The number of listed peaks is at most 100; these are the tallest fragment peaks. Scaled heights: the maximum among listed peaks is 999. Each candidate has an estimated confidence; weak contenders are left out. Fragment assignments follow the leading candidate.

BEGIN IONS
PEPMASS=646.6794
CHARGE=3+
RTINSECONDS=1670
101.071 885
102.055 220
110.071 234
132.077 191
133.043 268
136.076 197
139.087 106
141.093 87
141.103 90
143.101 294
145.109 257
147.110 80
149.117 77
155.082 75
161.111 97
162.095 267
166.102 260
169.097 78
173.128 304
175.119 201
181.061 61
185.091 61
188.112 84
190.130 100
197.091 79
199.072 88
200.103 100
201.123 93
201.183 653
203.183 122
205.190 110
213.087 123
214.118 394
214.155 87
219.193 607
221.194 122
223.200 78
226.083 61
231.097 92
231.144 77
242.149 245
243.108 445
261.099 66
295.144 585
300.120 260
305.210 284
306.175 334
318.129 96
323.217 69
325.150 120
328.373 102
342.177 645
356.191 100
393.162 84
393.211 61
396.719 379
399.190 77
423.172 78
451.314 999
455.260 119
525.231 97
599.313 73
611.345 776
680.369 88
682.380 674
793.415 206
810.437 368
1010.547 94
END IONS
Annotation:
451.314,y1 +K[iTRAQ8plex]
611.345,y2 +C[Carbamidomethyl]
306.175,y2++
682.380,y3 +A
810.437,y4 +Q
1010.547,y6 +SI
214.118,b2 +VN
342.177,b3 +Q
455.260,b4 +I
599.313,b6 +GS
793.415,y4-NH3
197.091,b2-NH3
325.150,b3-NH3
680.369,b7-H2O
300.120,int. TES-H2O
318.129,int. TES
356.191,int. NQI
101.071,immonium Q
102.055,immonium E
133.043,immonium C(cam)
305.210,whole tag
Best hit: VNQIGSVTESIQAC[Carbamidomethyl]K[iTRAQ8plex]
Assignment confidence: weak
Lower-ranked matches: VNQIGSVTESLQAC[Carbamidomethyl]K[iTRAQ8plex] (weak)
Neutral mass: 1937.016 Da

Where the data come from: Protease for the digest: trypsin. The measurements were made on Q Exactive.